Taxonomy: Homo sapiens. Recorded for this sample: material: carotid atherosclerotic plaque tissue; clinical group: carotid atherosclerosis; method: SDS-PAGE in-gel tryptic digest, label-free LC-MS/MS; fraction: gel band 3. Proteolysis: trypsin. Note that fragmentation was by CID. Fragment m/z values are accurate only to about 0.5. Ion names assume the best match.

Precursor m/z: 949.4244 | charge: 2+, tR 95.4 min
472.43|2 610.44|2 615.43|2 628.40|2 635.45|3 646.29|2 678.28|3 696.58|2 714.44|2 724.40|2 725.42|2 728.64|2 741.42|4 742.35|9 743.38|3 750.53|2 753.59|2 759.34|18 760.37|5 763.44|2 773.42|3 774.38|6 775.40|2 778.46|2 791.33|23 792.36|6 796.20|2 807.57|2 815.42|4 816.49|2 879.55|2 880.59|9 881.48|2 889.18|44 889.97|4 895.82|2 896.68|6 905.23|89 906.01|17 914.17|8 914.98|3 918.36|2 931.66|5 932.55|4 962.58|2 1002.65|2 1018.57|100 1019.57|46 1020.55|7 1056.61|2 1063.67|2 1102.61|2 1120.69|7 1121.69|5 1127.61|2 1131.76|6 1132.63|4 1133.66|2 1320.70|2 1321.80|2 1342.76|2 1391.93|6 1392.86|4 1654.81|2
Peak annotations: 815.42 = y8, 816.49 = y8+i, 962.58 = y9, 1120.69 = y11, 1121.69 = y11+i, 1320.70 = y13, 1321.80 = y13+i
Best match: C(+71.04)DQC(+57.02)SLGTFSLDAANPK
Conf.: outside chance, 35%
Alternatives: something unlisted, favoured, 65%
Neutral mass: 1896.834 Da